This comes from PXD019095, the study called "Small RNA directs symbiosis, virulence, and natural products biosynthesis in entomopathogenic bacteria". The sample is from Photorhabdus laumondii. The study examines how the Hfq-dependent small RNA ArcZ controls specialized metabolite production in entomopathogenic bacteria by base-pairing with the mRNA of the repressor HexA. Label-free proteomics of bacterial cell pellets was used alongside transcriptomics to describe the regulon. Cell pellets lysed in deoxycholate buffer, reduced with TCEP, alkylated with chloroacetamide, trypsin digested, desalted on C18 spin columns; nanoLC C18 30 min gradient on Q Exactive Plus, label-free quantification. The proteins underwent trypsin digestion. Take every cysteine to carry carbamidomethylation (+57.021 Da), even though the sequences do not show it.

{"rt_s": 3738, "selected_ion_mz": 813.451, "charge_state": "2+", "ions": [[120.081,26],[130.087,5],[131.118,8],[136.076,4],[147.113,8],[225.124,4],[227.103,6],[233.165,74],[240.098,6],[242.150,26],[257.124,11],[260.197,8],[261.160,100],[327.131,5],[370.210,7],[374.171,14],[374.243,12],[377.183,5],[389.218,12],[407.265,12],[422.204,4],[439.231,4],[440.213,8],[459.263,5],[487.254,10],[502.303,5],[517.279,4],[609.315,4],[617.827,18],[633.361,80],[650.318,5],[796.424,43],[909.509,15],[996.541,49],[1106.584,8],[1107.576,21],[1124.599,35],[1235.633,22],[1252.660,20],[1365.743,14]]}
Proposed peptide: IFIQQSIYPEFIK
How sure: 99%
Theoretical neutral mass: 1624.8865 Da
Source protein: 5-carboxymethyl-2-hydroxymuconate semialdehyde dehydrogenase (hpaE, A0A6L9JJ76)
Position in protein: 284-296
Observed mass: 1624.887 Da
Residues the ladder does not order: I1-F2, P9-E10
Labelled peaks: 147.113 is y1; 260.197 is y2; 407.265 is y3; 633.361 is y5; 796.424 is y6; 909.509 is y7; 996.541 is y8; 1124.599 is y9; 1252.660 is y10; 1365.743 is y11; 261.160 is b2; 374.243 is b3; 502.303 is b4; 130.087 is y1-NH3; 1106.584 is y9-H2O; 1107.576 is y9-NH3; 1235.633 is y10-NH3; 617.827 is y10-H2O(2+); 233.165 is a2; 227.103 is int(PE); 242.150 is int(IQ); 257.124 is int(QQ); 370.210 is int(IQQ); 374.171 is int(PEF); 389.218 is int(FIQ); 487.254 is int(PEFI); 517.279 is int(FIQQ); 120.081 is immonium F; 136.076 is immonium Y